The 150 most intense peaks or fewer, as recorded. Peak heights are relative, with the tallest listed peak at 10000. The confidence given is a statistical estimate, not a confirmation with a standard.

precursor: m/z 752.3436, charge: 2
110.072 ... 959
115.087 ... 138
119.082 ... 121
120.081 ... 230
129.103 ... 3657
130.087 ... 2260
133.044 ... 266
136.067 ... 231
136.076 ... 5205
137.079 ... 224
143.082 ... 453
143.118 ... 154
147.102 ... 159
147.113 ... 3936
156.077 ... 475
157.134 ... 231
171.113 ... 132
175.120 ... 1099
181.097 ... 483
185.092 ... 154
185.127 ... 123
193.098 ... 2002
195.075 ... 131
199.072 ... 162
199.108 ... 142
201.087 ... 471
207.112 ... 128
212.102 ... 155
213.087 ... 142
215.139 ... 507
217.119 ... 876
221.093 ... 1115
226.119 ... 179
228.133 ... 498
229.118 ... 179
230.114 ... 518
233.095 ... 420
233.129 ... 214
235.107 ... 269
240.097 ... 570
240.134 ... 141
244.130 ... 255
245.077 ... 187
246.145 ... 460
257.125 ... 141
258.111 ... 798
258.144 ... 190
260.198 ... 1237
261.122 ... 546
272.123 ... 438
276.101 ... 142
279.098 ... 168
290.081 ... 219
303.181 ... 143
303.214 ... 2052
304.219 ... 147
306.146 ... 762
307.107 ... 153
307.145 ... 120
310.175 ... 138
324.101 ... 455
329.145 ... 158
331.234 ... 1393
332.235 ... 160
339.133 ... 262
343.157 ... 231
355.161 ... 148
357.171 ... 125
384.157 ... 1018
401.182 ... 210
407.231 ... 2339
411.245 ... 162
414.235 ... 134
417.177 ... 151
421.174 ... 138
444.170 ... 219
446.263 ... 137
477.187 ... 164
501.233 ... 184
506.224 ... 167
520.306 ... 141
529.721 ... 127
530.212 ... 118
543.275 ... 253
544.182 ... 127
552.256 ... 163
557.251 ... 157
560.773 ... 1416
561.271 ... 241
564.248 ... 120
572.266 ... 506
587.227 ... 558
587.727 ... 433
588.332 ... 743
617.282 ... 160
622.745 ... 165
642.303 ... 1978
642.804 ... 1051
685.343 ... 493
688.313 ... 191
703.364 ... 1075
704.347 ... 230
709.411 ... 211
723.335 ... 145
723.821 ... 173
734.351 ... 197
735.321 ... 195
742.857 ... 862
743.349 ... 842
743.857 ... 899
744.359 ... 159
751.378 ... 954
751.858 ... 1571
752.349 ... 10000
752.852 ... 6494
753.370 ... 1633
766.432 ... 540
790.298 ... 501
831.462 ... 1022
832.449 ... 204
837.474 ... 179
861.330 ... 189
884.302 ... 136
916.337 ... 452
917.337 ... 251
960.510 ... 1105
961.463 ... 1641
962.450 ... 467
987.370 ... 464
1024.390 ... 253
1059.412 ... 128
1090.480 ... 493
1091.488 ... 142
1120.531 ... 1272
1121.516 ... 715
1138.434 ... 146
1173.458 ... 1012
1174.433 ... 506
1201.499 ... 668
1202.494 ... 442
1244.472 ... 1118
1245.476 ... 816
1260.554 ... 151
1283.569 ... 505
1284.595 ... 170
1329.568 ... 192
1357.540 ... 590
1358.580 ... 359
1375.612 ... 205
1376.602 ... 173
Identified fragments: 147.113 = y1 +K, 260.198 = y2 +I, 331.234 = y3 +A, 446.263 = y4 +D, 588.332 = y6 +AA, 703.364 = y7 +D, 831.462 = y8 +K, 960.510 = y9 +E, 1120.531 = y10 +C[Carbamidomethyl], 560.773 = y10++, 1283.569 = y11 +Y, 642.303 = y11++, 723.821 = y12++ +Y, 221.093 = b2 +GY, 384.157 = b3 +Y, 544.182 = b4 +C[Carbamidomethyl], 916.337 = b7 +EKD, 987.370 = b8 +A, 529.721 = b9++ +A, 1173.458 = b10 +D, 587.227 = b10++, 1244.472 = b11 +A, 622.745 = b11++, 129.103 = y1-H2O, 130.087 = y1-NH3, 685.343 = y7-H2O, 407.231 = y8-H2O++, 552.256 = y10-NH3++, 193.098 = a2, 743.349 = precursor-H2O++, 752.349 = precursor++, 115.087 = internal AA-CO, 143.082 = internal AA, 157.134 = internal AI-CO, 185.127 = internal AI, 240.134 = internal EK-H2O, 244.130 = internal KD, 258.111 = internal DAA, 258.144 = internal EK, 290.081 = internal C[Carbamidomethyl]E, 324.101 = internal YC[Carbamidomethyl], 329.145 = internal AADA, 133.044 = immonium C(cam), 136.076 = immonium Y, 137.079 = immonium Y isotope, 332.235 = y3 isotope, 561.271 = y10++ isotope, 587.727 = b10++ isotope, 642.804 = y11++ isotope, 743.857 = precursor-H2O++ isotope, 744.359 = precursor-H2O++ 2nd isotope, 752.852 = precursor++ isotope, 917.337 = b7 isotope, 1245.476 = b11 isotope
Candidate: GYYC[Carbamidomethyl]EKDAADAIK
Confidence: very likely
Modifications: carbamidomethylation on C4 | Molecular formula: C65H98N16O23S | Theoretical neutral mass: 1502.6711 Da | Precursor error: +1.0 ppm | Share of listed intensity explained: 65% | Bond coverage: 12 of 12 | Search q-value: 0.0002 | Measured neutral mass: 1502.673 Da | Order taken from the database: none

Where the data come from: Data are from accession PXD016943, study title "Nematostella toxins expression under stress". This sample is of Nematostella vectensis origin. Sample conditions: material: whole polyps (3 females pooled); strain: North Carolina population; treatment: control (20 °C, normal conditions). Digested with trypsin. Acquisition details: instrument Q Exactive, fragmentation HCD.